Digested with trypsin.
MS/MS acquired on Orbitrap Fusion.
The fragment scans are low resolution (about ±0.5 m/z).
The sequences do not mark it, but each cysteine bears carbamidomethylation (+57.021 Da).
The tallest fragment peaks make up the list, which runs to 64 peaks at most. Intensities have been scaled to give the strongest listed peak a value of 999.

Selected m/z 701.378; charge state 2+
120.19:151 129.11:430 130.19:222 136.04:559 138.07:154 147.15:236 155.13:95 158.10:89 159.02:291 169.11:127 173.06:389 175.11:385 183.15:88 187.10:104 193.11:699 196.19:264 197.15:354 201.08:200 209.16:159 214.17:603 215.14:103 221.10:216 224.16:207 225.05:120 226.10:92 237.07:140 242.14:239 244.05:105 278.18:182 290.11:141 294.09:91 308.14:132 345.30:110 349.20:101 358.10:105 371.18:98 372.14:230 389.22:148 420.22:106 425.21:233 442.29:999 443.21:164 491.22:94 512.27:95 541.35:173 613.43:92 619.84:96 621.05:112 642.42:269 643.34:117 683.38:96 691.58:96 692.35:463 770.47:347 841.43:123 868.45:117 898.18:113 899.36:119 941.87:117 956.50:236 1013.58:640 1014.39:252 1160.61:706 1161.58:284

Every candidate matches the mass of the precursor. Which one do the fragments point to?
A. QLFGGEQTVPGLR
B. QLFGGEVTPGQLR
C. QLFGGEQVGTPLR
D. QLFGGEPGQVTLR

A fits best. Ion matches (b and y): 12 for A, 8 for B, 9 for C and 8 for D.

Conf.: high
Peak assignments: {"y4+": 442.29, "y11+": 1160.61, "y10+": 1013.58, "a2+": 214.17, "p-H2O++": 692.35, "y1+": 175.11, "y7+": 770.47, "y11+ isotope": 1161.58, "y6+": 642.42, "y10+ isotope": 1014.39, "b2+": 242.14, "y9+": 956.50, "b3-NH3+": 372.14, "b2-H2O+": 224.16, "y5+": 541.35, "y4+ isotope": 443.21, "F immonium": 120.19, "b3+": 389.22, "y8+": 899.36, "y6+ isotope": 643.34, "y3+": 345.30, "b3-H2O+": 371.18, "y1-NH3+": 158.10}